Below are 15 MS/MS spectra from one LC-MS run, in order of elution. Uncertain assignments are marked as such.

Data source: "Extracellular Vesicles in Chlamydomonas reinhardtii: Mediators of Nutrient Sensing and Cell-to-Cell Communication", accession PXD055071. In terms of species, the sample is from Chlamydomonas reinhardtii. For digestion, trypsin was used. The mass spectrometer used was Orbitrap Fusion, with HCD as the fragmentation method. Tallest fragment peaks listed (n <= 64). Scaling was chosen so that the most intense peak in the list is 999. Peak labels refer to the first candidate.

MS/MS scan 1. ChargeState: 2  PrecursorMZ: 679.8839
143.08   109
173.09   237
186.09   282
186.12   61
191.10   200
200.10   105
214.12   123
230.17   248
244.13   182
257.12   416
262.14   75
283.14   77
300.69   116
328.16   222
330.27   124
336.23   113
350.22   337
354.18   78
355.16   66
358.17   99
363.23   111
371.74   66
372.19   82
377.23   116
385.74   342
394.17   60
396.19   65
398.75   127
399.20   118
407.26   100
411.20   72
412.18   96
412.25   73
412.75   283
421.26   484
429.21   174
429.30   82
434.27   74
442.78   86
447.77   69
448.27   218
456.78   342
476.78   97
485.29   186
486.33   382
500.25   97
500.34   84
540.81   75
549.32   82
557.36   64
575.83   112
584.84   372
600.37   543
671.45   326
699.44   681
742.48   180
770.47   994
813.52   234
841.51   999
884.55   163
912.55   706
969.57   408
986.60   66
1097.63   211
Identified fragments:
| m/z | ion |
|---|---|
| 191.10 | y2 |
| 262.14 | y3 |
| 486.33 | b2 |
| 600.37 | b3 |
| 699.44 | b4 |
| 770.47 | b5 |
| 841.51 | b6 |
| 421.26 | b6^2 |
| 912.55 | b7 |
| 456.78 | b7^2 |
| 969.57 | b8 |
| 485.29 | b8^2 |
| 1097.63 | b9 |
| 549.32 | b9^2 |
| 584.84 | b10^2 |
| 173.09 | y2-H2O |
| 244.13 | y3-H2O |
| 372.19 | y4-H2O |
| 429.21 | y5-H2O |
| 500.25 | y6-H2O |
| 412.25 | b6-H2O^2 |
| 412.75 | b6-NH3^2 |
| 447.77 | b7-H2O^2 |
| 448.27 | b7-NH3^2 |
| 476.78 | b8-NH3^2 |
| 540.81 | b9-NH3^2 |
| 575.83 | b10-H2O^2 |
| 330.27 | a1 |
| 671.45 | a4 |
| 742.48 | a5 |
| 813.52 | a6 |
| 884.55 | a7 |
| 143.08 | internal AA |
| 186.09 | internal GQ |
| 186.12 | internal NV-CO |
| 200.10 | internal QA |
| 214.12 | internal NV |
| 257.12 | internal AGQ |
| 328.16 | internal AAGQ |
| 358.17 | internal GQAT |
| 230.17 | whole tag |
Top hit: K[TMT6plex]QNVAAAGQATA
Conf.: very strong
Chemical formula: C54[13C]4H100N17[15N]O19
Error: +1.2 ppm
Share of listed intensity explained: 81%

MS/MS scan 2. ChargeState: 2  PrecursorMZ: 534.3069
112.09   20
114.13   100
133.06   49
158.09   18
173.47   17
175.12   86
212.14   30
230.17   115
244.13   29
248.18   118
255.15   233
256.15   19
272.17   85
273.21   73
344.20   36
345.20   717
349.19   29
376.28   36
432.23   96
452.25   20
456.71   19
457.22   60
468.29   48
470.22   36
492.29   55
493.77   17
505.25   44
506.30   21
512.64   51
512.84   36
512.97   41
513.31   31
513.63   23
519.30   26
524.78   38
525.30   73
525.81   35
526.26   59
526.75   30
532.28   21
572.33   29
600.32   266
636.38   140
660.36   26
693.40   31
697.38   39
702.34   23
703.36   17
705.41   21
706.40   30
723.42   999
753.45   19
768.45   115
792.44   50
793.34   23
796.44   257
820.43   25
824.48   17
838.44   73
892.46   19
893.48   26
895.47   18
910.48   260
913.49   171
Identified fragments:
| m/z | ion |
|---|---|
| 175.12 | y1 |
| 272.17 | y2 |
| 468.29 | y4 |
| 636.38 | y6 |
| 723.42 | y7 |
| 345.20 | b1 |
| 432.23 | b2 |
| 600.32 | b4 |
| 697.38 | b5 |
| 796.44 | b6 |
| 158.09 | y1-NH3 |
| 255.15 | y2-NH3 |
| 705.41 | y7-H2O |
| 572.33 | a4 |
| 768.45 | a6 |
| 525.30 | precursor-H2O^2 |
| 112.09 | Imm-R-NH3 |
| 230.17 | whole tag |
Top hit: [TMT6plex]-N[Deamidated]SPAPVPR
Conf.: very strong
Chemical formula: C44[13C]4H79N12[15N]O14
Error: +1.7 ppm
Share of listed intensity explained: 62%
Protein's organism: Chlamydomonas reinhardtii

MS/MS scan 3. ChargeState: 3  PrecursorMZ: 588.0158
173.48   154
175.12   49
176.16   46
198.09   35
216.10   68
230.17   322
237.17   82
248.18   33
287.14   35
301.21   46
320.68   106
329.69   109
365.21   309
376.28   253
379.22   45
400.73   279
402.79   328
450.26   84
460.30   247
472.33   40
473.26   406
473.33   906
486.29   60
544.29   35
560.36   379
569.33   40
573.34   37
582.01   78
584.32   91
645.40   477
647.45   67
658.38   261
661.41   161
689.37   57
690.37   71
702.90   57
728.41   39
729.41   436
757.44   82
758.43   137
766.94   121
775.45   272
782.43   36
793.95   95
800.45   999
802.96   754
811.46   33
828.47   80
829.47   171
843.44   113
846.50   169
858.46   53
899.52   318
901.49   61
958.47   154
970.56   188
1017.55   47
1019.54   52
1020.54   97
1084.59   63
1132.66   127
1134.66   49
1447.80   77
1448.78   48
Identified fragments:
| m/z | ion |
|---|---|
| 376.28 | y1 |
| 402.79 | y3^2 |
| 460.30 | y4^2 |
| 645.40 | y8^2 |
| 702.90 | y9^2 |
| 301.21 | b1 |
| 473.26 | b3 |
| 544.29 | b4 |
| 728.41 | b6 |
| 843.44 | b7 |
| 958.47 | b8 |
| 582.01 | precursor-H2O^3 |
| 230.17 | whole tag |
Top hit: [TMT6plex]-AGN[Deamidated]ALADDAK[TMT6plex]K[TMT6plex]
Conf.: very strong
Chemical formula: C68[13C]12H135N16[15N]3O24
Error: +0.8 ppm
Share of listed intensity explained: 24%
Protein's organism: Chlamydomonas reinhardtii

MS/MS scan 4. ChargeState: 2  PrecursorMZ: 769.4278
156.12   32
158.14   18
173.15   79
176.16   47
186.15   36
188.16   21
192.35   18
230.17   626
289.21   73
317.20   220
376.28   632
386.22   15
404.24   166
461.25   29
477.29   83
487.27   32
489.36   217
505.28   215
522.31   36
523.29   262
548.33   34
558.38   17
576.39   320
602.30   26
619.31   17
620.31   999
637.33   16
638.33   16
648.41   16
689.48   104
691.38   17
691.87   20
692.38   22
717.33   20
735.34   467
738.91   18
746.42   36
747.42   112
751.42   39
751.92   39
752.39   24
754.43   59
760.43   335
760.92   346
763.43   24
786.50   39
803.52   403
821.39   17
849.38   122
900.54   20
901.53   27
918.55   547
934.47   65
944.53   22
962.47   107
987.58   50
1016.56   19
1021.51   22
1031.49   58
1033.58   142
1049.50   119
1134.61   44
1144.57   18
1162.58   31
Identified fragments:
| m/z | ion |
|---|---|
| 376.28 | y1 |
| 489.36 | y2 |
| 576.39 | y3 |
| 689.48 | y4 |
| 803.52 | y5 |
| 918.55 | y6 |
| 1033.58 | y7 |
| 317.20 | b1 |
| 404.24 | b2 |
| 505.28 | b3 |
| 620.31 | b4 |
| 735.34 | b5 |
| 849.38 | b6 |
| 962.47 | b7 |
| 1049.50 | b8 |
| 1162.58 | b9 |
| 558.38 | y3-H2O |
| 786.50 | y5-NH3 |
| 900.54 | y6-H2O |
| 901.53 | y6-NH3 |
| 1016.56 | y7-NH3 |
| 487.27 | b3-H2O |
| 602.30 | b4-H2O |
| 717.33 | b5-H2O |
| 1031.49 | b8-H2O |
| 1144.57 | b9-H2O |
| 289.21 | a1 |
| 477.29 | a3 |
| 821.39 | a6 |
| 934.47 | a7 |
| 1021.51 | a8 |
| 760.43 | precursor-H2O^2 |
| 230.17 | whole tag |
| 760.92 | precursor-H2O^2+i |
Top hit: [TMT6plex]-SSTN[Deamidated]DNLSIK[TMT6plex]
Conf.: very strong
Chemical formula: C59[13C]8H114N14[15N]2O24
Error: +0.6 ppm
Share of listed intensity explained: 85%
Protein's organism: Chlamydomonas reinhardtii

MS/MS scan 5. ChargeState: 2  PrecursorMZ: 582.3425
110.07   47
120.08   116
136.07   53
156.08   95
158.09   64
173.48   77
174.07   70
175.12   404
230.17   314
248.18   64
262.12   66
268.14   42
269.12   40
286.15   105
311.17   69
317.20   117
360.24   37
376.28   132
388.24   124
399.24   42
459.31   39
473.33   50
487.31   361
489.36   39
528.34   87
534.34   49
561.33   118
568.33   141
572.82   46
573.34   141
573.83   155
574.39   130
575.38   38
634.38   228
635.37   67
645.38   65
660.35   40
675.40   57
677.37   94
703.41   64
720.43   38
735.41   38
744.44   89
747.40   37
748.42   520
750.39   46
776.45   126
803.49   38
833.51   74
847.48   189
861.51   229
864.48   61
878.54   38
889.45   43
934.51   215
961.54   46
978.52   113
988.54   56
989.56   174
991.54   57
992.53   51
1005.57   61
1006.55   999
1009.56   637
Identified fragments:
| m/z | ion |
|---|---|
| 175.12 | y1 |
| 677.37 | y5 |
| 776.45 | y6 |
| 847.48 | y7 |
| 317.20 | b1 |
| 388.24 | b2 |
| 487.31 | b3 |
| 634.38 | b4 |
| 748.42 | b5 |
| 861.51 | b6 |
| 989.56 | b7 |
| 158.09 | y1-NH3 |
| 286.15 | y2-NH3 |
| 399.24 | y3-NH3 |
| 660.35 | y5-NH3 |
| 360.24 | a2 |
| 459.31 | a3 |
| 720.43 | a5 |
| 833.51 | a6 |
| 573.34 | precursor-H2O^2 |
| 573.83 | precursor-NH3^2 |
| 262.12 | internal FN |
| 120.08 | Imm-F |
| 230.17 | whole tag |
Top hit: [TMT6plex]-SAVFNLQR
Conf.: very strong
Chemical formula: C49[13C]4H87N14[15N]O14
Error: +3.7 ppm
Share of listed intensity explained: 47%
Protein's organism: Chlamydomonas reinhardtii

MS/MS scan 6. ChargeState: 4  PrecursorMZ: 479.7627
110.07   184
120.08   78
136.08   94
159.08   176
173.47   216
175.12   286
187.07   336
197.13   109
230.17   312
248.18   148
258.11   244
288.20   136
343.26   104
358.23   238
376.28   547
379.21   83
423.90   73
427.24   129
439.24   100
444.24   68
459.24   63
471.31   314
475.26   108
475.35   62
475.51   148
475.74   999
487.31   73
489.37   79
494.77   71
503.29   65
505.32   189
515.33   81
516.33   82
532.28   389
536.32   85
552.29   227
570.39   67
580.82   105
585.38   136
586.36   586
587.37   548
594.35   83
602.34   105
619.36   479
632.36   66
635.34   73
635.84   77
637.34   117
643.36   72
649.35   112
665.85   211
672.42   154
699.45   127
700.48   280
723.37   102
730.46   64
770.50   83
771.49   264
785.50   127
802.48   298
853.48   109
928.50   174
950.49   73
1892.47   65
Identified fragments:
| m/z | ion |
|---|---|
| 376.28 | y1 |
| 505.32 | y2 |
| 619.36 | y3 |
| 853.48 | y5 |
| 427.24 | y5^2 |
| 552.29 | y7^2 |
| 637.34 | y9^2 |
| 665.85 | y10^2 |
| 444.24 | y10^3 |
| 723.37 | y11^2 |
| 358.23 | b2 |
| 471.31 | b3 |
| 643.36 | b5 |
| 950.49 | b8 |
| 649.35 | b11^2 |
| 487.31 | y2-H2O |
| 602.34 | y3-NH3 |
| 475.26 | precursor-H2O^4 |
| 475.51 | precursor-NH3^4 |
| 110.07 | Imm-H |
| 230.17 | whole tag |
Top hit: [TMT6plex]-GALDGGLDIPHNEK[TMT6plex] with a sodium ion in place of a proton (+21.982 Da) (unlocalised)
Conf.: strong
Protein's organism: Chlamydomonas reinhardtii

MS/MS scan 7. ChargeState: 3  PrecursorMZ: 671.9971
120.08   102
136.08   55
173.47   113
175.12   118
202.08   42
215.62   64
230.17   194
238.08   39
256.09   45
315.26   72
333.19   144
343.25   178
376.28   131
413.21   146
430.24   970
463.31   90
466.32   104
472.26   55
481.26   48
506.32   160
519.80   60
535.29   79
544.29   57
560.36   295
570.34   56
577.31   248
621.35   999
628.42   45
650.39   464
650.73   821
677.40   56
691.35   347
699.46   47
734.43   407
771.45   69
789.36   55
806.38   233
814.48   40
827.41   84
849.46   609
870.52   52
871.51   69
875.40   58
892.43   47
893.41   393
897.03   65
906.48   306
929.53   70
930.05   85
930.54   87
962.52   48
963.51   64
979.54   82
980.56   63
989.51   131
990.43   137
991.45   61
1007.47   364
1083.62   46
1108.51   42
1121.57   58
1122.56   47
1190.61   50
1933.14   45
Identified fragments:
| m/z | ion |
|---|---|
| 175.12 | y1 |
| 333.19 | y3 |
| 430.24 | y4 |
| 215.62 | y4^2 |
| 577.31 | y5 |
| 691.35 | y6 |
| 806.38 | y7 |
| 893.41 | y8 |
| 1108.51 | y10 |
| 343.25 | b1 |
| 506.32 | b2 |
| 621.35 | b3 |
| 734.43 | b4 |
| 849.46 | b5 |
| 906.48 | b6 |
| 1121.57 | b8 |
| 413.21 | y4-NH3 |
| 789.36 | y7-NH3 |
| 875.40 | y8-H2O |
| 990.43 | y9-NH3 |
| 989.51 | b7-H2O |
| 315.26 | a1 |
| 202.08 | internal NS |
| 120.08 | Imm-F |
| 136.08 | Imm-Y |
| 230.17 | whole tag |
Top hit: [TMT6plex]-IYDLDGTNSN[Deamidated]NFPGTR
Conf.: strong
Chemical formula: C84[13C]4H133N22[15N]O31
Error: +2.6 ppm
Share of listed intensity explained: 60%
Protein's organism: Chlamydomonas reinhardtii

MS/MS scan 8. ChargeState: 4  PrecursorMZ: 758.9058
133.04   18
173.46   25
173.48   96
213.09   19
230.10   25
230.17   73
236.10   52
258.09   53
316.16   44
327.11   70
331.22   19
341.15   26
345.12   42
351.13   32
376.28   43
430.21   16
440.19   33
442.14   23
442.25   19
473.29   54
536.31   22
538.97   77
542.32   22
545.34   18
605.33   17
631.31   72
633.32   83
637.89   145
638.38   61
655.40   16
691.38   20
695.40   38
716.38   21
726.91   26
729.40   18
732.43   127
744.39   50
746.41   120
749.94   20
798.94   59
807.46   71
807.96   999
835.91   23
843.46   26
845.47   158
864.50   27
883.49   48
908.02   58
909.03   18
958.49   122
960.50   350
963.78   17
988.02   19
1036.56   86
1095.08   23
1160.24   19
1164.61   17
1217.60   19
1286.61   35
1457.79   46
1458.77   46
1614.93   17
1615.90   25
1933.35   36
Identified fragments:
| m/z | ion |
|---|---|
| 376.28 | y1 |
| 536.31 | y2 |
| 732.43 | y4 |
| 545.34 | y5^2 |
| 637.89 | y7^2 |
| 695.40 | y8^2 |
| 1614.93 | y11 |
| 807.96 | y11^2 |
| 538.97 | y11^3 |
| 864.50 | y12^2 |
| 908.02 | y13^2 |
| 988.02 | y14^2 |
| 1036.56 | y15^2 |
| 691.38 | y15^3 |
| 331.22 | b1 |
| 473.29 | b3 |
| 633.32 | b4 |
| 746.41 | b5 |
| 845.47 | b6 |
| 960.50 | b7 |
| 1217.60 | b9 |
| 798.94 | y11-H2O^2 |
| 1286.61 | b10-H2O |
| 605.33 | a4 |
| 213.09 | internal DP |
| 230.10 | internal PC[Carbamidomethyl]-CO |
| 258.09 | internal PC[Carbamidomethyl] |
| 327.11 | internal PC[Carbamidomethyl]S-H2O |
| 341.15 | internal PGAD |
| 345.12 | internal PC[Carbamidomethyl]S |
| 133.04 | Imm-C(cam) |
| 230.17 | whole tag |
Top hit: [TMT6plex]-TAAC[Carbamidomethyl]LVDPC[Carbamidomethyl]SIPGADGQK[TMT6plex]PVC[Carbamidomethyl]K[TMT6plex] isolated at M+1
Conf.: very strong
Chemical formula: C121[13C]12H222N31[15N]3O39S3
Share of listed intensity explained: 71%
Protein's organism: Chlamydomonas reinhardtii

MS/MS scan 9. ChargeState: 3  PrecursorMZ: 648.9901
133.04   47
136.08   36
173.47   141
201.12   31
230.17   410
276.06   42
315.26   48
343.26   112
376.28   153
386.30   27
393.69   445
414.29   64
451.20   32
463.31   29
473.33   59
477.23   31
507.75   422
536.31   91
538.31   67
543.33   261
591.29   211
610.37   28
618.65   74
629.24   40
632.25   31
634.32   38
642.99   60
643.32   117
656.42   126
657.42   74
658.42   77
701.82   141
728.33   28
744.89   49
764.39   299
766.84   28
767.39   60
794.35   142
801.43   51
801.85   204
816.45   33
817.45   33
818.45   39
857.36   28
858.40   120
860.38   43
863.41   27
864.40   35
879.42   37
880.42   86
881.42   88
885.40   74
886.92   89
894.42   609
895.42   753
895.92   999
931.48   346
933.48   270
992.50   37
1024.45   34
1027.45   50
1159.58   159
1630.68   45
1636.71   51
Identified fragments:
| m/z | ion |
|---|---|
| 376.28 | y1 |
| 536.31 | y2 |
| 764.39 | y5 |
| 451.20 | y6^2 |
| 507.75 | y7^2 |
| 701.82 | y10^2 |
| 801.85 | y12^2 |
| 343.26 | b1 |
| 414.29 | b2 |
| 543.33 | b3 |
| 656.42 | b4 |
| 816.45 | b5 |
| 931.48 | b6 |
| 315.26 | a1 |
| 386.30 | a2 |
| 642.99 | precursor-H2O^3 |
| 643.32 | precursor-NH3^3 |
| 133.04 | Imm-C(cam) |
| 230.17 | whole tag |
| 817.45 | b5+i |
Top hit: [TMT6plex]-LAELC[Carbamidomethyl]DIDGGNC[Carbamidomethyl]K[TMT6plex] plus a sodium ion in place of a proton (+21.982 Da), site not determined
Conf.: strong
Protein's organism: Chlamydomonas reinhardtii

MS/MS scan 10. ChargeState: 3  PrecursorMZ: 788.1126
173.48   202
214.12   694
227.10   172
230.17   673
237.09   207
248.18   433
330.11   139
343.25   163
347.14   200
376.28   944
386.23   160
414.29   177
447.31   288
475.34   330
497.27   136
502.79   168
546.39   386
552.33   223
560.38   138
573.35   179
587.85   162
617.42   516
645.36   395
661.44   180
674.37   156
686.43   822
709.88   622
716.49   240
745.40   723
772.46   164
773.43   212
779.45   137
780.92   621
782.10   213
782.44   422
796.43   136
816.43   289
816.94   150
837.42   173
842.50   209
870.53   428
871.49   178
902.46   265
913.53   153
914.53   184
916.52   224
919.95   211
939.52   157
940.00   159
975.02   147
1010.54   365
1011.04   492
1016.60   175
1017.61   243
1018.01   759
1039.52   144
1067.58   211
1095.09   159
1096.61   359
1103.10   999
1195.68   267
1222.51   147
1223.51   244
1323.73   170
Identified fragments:
| m/z | ion |
|---|---|
| 376.28 | y1 |
| 447.31 | y2 |
| 661.44 | y4 |
| 796.43 | y14^2 |
| 939.52 | y17^2 |
| 975.02 | y18^2 |
| 1010.54 | y19^2 |
| 343.25 | b1 |
| 414.29 | b2 |
| 842.50 | b7 |
| 913.53 | b8 |
| 782.10 | precursor-H2O^3 |
| 782.44 | precursor-NH3^3 |
| 230.17 | whole tag |
| 1011.04 | y19^2+i |
Top hit: [TMT6plex]-LAANTAAALGGANPEQTLAK[TMT6plex] and a sodium ion in place of a proton (+21.982 Da), position not fixed by the fragments
Conf.: weak

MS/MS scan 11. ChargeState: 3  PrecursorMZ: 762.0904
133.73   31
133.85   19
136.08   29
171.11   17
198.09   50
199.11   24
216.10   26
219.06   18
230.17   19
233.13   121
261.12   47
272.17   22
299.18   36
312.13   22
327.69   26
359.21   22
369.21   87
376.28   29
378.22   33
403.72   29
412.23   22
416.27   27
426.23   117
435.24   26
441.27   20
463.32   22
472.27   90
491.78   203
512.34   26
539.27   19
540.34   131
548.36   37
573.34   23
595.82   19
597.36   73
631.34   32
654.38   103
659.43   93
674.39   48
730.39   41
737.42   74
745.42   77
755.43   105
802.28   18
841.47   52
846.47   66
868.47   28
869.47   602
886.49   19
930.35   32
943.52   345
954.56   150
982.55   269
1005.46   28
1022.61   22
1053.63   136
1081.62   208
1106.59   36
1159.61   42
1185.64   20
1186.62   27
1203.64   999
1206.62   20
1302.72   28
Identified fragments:
| m/z | ion |
|---|---|
| 376.28 | y1 |
| 548.36 | y3 |
| 1022.61 | y7 |
| 595.82 | b8^2 |
| 631.34 | b9^2 |
| 730.39 | b11^2 |
| 868.47 | b13^2 |
| 136.08 | Imm-Y |
| 230.17 | whole tag |
Top hit: [TMT6plex]-ERNDGLYLAPTYLTAK[TMT6plex] isolated at M+1
Conf.: weak

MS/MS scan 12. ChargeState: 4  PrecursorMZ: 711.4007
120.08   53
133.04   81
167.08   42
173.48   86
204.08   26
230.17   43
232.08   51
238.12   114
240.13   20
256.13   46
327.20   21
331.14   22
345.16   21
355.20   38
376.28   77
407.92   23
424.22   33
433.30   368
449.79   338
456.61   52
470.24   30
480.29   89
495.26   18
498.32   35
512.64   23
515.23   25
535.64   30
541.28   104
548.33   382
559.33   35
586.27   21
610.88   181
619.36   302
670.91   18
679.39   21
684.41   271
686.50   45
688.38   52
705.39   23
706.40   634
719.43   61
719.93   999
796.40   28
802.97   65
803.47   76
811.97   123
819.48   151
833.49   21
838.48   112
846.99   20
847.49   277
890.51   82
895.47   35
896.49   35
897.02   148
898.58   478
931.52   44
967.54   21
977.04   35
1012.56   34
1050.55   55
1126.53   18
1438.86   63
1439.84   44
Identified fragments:
| m/z | ion |
|---|---|
| 376.28 | y1 |
| 433.30 | y2 |
| 548.33 | y3 |
| 619.36 | y4 |
| 706.40 | y5 |
| 819.48 | y6 |
| 890.51 | y7 |
| 1050.55 | y8 |
| 686.50 | b2 |
| 898.58 | b4 |
| 449.79 | b4^2 |
| 498.32 | b5^2 |
| 610.88 | b7^2 |
| 684.41 | b8^2 |
| 1438.86 | b9 |
| 719.93 | b9^2 |
| 811.97 | b11^2 |
| 847.49 | b12^2 |
| 897.02 | b13^2 |
| 977.04 | b14^2 |
| 1012.56 | b15^2 |
| 688.38 | y5-H2O |
| 802.97 | b11-H2O^2 |
| 838.48 | b12-H2O^2 |
| 204.08 | internal C[Carbamidomethyl]A-CO |
| 232.08 | internal C[Carbamidomethyl]A |
| 238.12 | internal APS-H2O |
| 256.13 | internal APS |
| 331.14 | internal AVC[Carbamidomethyl] |
| 355.20 | internal PSAV |
| 470.24 | internal PPQF |
| 515.23 | internal PSAVC[Carbamidomethyl] |
| 541.28 | internal PPQFA |
| 586.27 | internal PSAVC[Carbamidomethyl]A |
| 120.08 | Imm-F |
| 133.04 | Imm-C(cam) |
| 230.17 | whole tag |
| 803.47 | b11-H2O^2+i |
Top hit: [TMT6plex]-K[TMT6plex]VPDPPQFAPSAVC[Carbamidomethyl]AISADGK[TMT6plex]
Conf.: very strong
Chemical formula: C119[13C]12H211N28[15N]3O36S
Error: +2.4 ppm
Share of listed intensity explained: 87%
Protein's organism: Chlamydomonas reinhardtii

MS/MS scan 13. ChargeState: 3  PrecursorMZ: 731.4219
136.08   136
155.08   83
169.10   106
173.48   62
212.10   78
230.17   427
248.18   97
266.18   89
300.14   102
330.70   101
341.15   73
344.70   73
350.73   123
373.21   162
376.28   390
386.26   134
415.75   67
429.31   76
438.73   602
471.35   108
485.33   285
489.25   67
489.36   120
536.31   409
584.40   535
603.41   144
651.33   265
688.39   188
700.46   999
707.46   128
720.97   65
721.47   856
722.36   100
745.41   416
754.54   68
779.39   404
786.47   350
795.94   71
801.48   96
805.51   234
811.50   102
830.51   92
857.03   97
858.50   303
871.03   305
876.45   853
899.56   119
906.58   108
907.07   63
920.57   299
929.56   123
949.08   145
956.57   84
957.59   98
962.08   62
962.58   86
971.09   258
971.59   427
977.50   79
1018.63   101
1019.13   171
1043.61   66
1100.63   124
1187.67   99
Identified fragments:
| m/z | ion |
|---|---|
| 376.28 | y1 |
| 489.36 | y2 |
| 603.41 | y3 |
| 700.46 | y4 |
| 350.73 | y4^2 |
| 929.56 | y6 |
| 386.26 | b2 |
| 485.33 | b3 |
| 584.40 | b4 |
| 786.47 | b5 |
| 899.56 | b6 |
| 956.57 | b7 |
| 1043.61 | b8 |
| 1100.63 | b9 |
| 471.35 | y2-H2O |
| 795.94 | y12-H2O^2 |
| 136.08 | Imm-Y |
| 230.17 | whole tag |
Top hit: [TMT6plex]-GVVVW[Oxidation]IGSGYTQPNLK[TMT6plex]
Conf.: strong
Chemical formula: C96[13C]8H164N22[15N]2O27
Error: +1.5 ppm
Share of listed intensity explained: 33%
Protein's organism: Chlamydomonas reinhardtii

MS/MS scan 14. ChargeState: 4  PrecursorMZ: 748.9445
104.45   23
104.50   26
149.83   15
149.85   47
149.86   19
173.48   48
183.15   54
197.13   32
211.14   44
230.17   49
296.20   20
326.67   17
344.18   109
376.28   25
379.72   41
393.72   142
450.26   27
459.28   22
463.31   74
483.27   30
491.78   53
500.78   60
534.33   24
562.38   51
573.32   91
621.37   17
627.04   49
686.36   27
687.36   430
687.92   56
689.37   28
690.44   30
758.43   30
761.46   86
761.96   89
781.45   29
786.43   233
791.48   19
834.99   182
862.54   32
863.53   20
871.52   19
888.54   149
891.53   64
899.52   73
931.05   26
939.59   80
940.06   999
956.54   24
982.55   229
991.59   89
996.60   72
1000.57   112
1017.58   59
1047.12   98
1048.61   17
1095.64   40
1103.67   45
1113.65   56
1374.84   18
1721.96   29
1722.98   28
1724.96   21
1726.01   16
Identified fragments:
| m/z | ion |
|---|---|
| 376.28 | y1 |
| 463.31 | y2 |
| 562.38 | y3 |
| 690.44 | y4 |
| 791.48 | y5 |
| 888.54 | y6 |
| 1017.58 | y7 |
| 1374.84 | y8 |
| 687.92 | y8^2 |
| 761.46 | y9^2 |
| 834.99 | y10^2 |
| 891.53 | y11^2 |
| 940.06 | y12^2 |
| 627.04 | y12^3 |
| 996.60 | y13^2 |
| 1047.12 | y14^2 |
| 1103.67 | y15^2 |
| 459.28 | b3 |
| 573.32 | b4 |
| 687.36 | b5 |
| 786.43 | b6 |
| 899.52 | b7 |
| 1000.57 | b8 |
| 1113.65 | b9 |
| 500.78 | y7-NH3^2 |
| 931.05 | y12-H2O^2 |
| 982.55 | b8-H2O |
| 1095.64 | b9-H2O |
| 758.43 | a6 |
| 871.52 | a7 |
| 183.15 | internal LP-CO |
| 211.14 | internal LP |
| 862.54 | internal PIFFK[TMT6plex] |
| 991.59 | internal PIFFK[TMT6plex]E |
| 230.17 | whole tag |
| 761.96 | y9^2+i |
Top hit: [TMT6plex]-AGTNNVLTLPIFFK[TMT6plex]EPTQVSK[TMT6plex] isolated at M+1
Conf.: very strong
Chemical formula: C130[13C]12H230N29[15N]3O37
Share of listed intensity explained: 79%
Protein's organism: Chlamydomonas reinhardtii

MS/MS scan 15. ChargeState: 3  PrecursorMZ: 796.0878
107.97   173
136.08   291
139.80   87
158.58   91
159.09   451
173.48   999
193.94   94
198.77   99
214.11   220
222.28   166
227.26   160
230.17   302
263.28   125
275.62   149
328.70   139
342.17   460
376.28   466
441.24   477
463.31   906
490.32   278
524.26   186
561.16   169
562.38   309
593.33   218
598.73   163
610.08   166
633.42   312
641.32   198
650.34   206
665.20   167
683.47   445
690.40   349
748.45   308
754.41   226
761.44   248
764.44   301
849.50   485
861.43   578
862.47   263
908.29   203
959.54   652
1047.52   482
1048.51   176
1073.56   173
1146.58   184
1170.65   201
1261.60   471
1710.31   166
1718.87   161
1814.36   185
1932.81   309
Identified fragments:
| m/z | ion |
|---|---|
| 376.28 | y1 |
| 463.31 | y2 |
| 562.38 | y3 |
| 633.42 | y4 |
| 748.45 | y5 |
| 849.50 | y6 |
| 593.33 | b3 |
| 650.34 | b4 |
| 861.43 | b6 |
| 1047.52 | b7 |
| 1146.58 | b8 |
| 1261.60 | b9 |
| 754.41 | y11-H2O^2 |
| 1718.87 | y13-H2O |
| 136.08 | Imm-Y |
| 159.09 | Imm-W |
| 230.17 | whole tag |
Top hit: [TMT6plex]-FTN[Deamidated]GPNWVDYLTDAVSK[TMT6plex]
Conf.: strong
Chemical formula: C104[13C]8H166N22[15N]2O33
Error: +6.6 ppm
Share of listed intensity explained: 43%
Protein's organism: Chlamydomonas reinhardtii